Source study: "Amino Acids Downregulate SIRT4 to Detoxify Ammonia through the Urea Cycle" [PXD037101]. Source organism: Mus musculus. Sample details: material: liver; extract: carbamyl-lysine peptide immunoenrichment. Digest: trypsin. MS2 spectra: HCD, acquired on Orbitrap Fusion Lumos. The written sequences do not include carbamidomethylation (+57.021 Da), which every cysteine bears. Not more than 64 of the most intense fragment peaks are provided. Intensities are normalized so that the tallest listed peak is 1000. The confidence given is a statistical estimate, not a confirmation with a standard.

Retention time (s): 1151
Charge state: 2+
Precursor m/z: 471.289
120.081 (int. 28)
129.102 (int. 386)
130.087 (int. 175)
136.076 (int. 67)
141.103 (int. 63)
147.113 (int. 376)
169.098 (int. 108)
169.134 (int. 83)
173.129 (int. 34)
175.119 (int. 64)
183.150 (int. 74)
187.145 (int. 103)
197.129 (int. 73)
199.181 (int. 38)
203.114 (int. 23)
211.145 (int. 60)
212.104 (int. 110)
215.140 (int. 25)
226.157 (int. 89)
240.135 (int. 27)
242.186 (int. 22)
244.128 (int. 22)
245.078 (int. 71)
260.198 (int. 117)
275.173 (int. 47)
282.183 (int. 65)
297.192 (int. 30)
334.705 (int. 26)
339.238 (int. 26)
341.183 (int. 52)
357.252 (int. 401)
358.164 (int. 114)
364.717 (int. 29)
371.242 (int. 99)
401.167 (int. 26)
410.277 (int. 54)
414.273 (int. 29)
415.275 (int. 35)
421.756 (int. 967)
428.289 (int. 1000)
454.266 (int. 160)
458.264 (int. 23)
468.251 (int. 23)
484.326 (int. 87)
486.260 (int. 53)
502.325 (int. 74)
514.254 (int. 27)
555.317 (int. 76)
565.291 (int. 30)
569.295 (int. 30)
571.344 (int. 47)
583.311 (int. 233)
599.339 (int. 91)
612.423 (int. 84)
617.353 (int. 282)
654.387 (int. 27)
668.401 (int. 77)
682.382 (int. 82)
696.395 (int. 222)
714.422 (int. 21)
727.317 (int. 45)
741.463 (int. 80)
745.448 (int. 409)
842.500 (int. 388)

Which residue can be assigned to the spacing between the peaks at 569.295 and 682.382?
The two peaks differ by 113.087; this matches leucine or isoleucine (L/I), residue mass 113.084.

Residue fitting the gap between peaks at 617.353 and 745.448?
They sit 128.095 apart, and that matches lysine (K) (residue mass 128.095).

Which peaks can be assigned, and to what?
y1 +K	147.113
y2 +I	260.198
y4 +EL	502.325
y5 +D	617.353
y6 +K	745.448
y7 +P	842.500
y7++	421.756
b2 +VP	197.129
b5 +KDE	569.295
b6 +L	682.382
y1-H2O	129.102
y1-NH3	130.087
y2-H2O	242.186
y5-H2O	599.339
y6-NH3++	364.717
a2	169.134
a6	654.387
internal PK	226.157
internal KD	244.128
internal DE	245.078
internal PKD	341.183
internal DEL	358.164
internal KDEL	486.260
internal PKDEL	583.311
internal PKDELI	696.395

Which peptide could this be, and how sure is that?
VPKDELIK 0.99